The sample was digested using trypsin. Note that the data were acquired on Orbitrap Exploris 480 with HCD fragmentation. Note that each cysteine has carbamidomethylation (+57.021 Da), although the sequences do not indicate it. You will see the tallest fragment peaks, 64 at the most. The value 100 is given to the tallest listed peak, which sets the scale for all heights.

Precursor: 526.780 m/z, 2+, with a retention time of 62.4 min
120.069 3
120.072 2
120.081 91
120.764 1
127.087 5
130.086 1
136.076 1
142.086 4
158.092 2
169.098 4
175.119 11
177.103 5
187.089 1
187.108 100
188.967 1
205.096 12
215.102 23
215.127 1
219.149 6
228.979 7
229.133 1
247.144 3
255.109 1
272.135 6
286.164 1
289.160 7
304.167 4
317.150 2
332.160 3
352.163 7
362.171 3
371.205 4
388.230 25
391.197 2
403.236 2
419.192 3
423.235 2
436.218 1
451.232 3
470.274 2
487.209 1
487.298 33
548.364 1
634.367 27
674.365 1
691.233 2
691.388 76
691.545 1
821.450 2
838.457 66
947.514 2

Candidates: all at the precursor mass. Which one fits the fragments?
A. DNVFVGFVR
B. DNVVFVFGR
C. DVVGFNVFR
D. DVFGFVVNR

D; DVFGFVVNR. Matching b and y ions: 1 for A, 1 for B, 3 for C and 10 for D.

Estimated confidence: secure, 99%
Peaks accounted for: 120.081 immonium F, 158.092 y_1-NH3, 175.119 y_1, 177.103 internal-FG-CO, 187.108 a_2, 205.096 internal-FG, 215.102 b_2, 219.149 internal-VF-CO, 247.144 internal-VF, 272.135 y_2-NH3, 289.160 y_2, 304.167 internal-VFG, 352.163 internal-FGF, 362.171 b_3, 371.205 y_3-NH3, 388.230 y_3, 391.197 a_4, 403.236 internal-GFVV, 419.192 b_4, 451.232 internal-VFGF, 470.274 y_4-NH3, 487.298 y_4, 634.367 y_5, 674.365 y_6-NH3, 691.388 y_6, 838.457 y_7